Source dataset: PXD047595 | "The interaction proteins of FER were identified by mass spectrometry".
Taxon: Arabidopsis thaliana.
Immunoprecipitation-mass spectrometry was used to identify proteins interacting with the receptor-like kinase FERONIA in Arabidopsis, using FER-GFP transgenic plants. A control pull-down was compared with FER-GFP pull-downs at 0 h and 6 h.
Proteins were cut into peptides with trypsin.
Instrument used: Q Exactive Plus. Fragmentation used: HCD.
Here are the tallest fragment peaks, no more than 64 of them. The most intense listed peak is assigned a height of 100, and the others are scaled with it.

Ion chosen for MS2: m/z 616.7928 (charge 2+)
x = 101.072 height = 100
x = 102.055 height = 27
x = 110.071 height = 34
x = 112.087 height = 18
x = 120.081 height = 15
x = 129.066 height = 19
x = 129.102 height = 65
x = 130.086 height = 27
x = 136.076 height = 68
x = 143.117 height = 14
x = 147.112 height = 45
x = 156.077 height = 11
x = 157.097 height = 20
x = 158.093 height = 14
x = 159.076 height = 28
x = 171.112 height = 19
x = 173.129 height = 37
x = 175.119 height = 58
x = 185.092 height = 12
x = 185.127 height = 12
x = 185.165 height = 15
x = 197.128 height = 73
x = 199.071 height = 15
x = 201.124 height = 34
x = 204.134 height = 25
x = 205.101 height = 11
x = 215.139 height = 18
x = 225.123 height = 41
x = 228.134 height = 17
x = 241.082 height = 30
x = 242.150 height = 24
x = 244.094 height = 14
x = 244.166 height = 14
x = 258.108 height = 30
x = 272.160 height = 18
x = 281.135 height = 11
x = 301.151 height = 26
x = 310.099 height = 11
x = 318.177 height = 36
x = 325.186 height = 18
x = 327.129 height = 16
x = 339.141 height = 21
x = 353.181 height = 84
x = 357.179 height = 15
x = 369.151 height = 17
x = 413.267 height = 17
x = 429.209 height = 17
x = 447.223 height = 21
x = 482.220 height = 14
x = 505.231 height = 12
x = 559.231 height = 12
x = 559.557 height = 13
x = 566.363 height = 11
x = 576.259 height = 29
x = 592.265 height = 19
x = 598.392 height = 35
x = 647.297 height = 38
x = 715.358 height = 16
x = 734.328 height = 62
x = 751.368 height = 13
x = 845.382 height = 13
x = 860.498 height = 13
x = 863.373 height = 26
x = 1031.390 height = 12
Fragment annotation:
  147.112 y1 +K
  204.134 y2 +G
  318.177 y3 +N
  447.223 y4 +E
  576.259 y5 +E
  647.297 y6 +A
  734.328 y7 +S
  863.373 y8 +E
  242.150 b2 +QL
  129.102 y1-H2O
  130.086 y1-NH3
  301.151 y3-NH3
  429.209 y4-H2O
  559.231 y5-NH3
  225.123 b2-NH3
  353.181 b3-NH3
  482.220 b4-NH3
  101.072 a1
  102.055 imm(E)
Ranking:
1. QLQESAEENGK, 99%
Modified residues: none; Chemical formula: C49H81N15O22; Monoisotopic mass: 1231.5681 Da; Precursor mass error: +2.4 ppm; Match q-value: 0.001; Observed mass: 1231.571 Da; Specificity: one end was not made by the enzyme; Residues whose order the peaks leave open: Q1-L2